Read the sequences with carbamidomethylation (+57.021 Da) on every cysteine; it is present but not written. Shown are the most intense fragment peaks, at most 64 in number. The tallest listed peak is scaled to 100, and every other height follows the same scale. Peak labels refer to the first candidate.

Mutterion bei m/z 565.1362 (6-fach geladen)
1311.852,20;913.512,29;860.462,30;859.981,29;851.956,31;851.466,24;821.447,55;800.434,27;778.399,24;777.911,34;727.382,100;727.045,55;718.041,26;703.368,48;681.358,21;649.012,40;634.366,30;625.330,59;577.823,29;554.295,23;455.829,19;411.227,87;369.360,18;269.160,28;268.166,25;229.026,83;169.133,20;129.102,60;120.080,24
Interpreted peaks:
b(19) 3+ isotope: 727.382
y(8) 2+: 411.227
y(6): 625.330
y(8): 821.447
b(19) 3+: 727.045
b(18) 3+: 703.368
b(17) 3+: 649.012
b(14) 2+: 777.911
b(11) 2+: 634.366
b(10) 2+: 577.823
y(2): 269.160
int(PVA): 268.166
immonium F: 120.080
b(15) 2+: 851.466
y(5): 554.295
Peptide: KRTNQRGAEILADTFKDYAVSTVPVADGLHL, 90%
PTMs: none; Calculated monoisotopic mass: 3384.7790 Da; Error: -1.6 ppm; Backbone bonds with an ion: 11 of 30; Organism: Homo sapiens; Order not fixed by the main ion series: K1-I10, A12-T14, K16-D17, V20-V23, P24-V25, D27-L29, H30-L31

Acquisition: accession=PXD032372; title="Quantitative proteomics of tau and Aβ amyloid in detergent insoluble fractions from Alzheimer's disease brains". Taxonomy: Homo sapiens. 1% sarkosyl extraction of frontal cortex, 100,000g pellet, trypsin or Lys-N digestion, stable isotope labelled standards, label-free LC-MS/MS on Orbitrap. The sample: material: frontal cortex; clinical group: Alzheimer's disease. The protease used was Lys-N. Data were collected with HCD fragmentation on Orbitrap Eclipse.